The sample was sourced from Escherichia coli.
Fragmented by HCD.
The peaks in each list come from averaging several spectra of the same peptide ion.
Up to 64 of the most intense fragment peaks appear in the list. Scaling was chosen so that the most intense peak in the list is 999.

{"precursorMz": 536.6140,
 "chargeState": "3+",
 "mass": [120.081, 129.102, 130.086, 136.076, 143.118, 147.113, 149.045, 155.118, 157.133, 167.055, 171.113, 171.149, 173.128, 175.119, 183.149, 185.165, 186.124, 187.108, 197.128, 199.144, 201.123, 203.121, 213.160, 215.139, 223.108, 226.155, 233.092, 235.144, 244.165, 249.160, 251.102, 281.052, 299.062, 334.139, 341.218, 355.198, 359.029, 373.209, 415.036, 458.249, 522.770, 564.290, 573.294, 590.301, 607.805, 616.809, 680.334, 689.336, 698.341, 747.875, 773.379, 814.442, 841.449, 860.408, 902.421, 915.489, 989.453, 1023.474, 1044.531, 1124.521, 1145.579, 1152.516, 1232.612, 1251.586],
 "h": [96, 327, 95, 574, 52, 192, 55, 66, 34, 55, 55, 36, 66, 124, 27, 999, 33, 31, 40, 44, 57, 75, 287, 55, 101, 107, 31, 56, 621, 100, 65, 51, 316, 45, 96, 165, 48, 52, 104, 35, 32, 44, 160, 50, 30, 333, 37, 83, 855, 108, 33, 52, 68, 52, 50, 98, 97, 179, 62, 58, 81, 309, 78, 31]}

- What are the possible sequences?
  LVYSTETGRIDEPK (very strong)

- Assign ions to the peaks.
  185.165: a2, 698.341: y12^2, 244.165: y2, 136.076: immonium Y, 616.809: y11^2, 129.102: y1-H2O, 213.160: b2, 147.113: y1, 355.198: y3-H2O, 573.294: y10^2, 747.875: y13^2, 226.155: y2-H2O, 223.108: int YS-CO, 915.489: y8, 130.086: y1-NH3, 689.336: y12-H2O^2, 1145.579: y10, 1232.612: y11, 251.102: int YS, 1044.531: y9, 814.442: y7, 373.209: y3, 458.249: y8^2, 522.770: y9^2, 187.108: y3^2, 233.092: int YS-H2O, 607.805: y11-H2O^2

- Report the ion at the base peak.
  The peak at m/z 185.165 is the ion a2, which here means the first 2 residues (LV), charge 1+, minus CO.

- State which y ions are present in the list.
  y1, y2, y3, y7, y8, y9, y10, y11, y12 and y13.

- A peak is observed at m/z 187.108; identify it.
  The peak at m/z 187.108 is y3^2: the last 3 residues (EPK), charge 2+.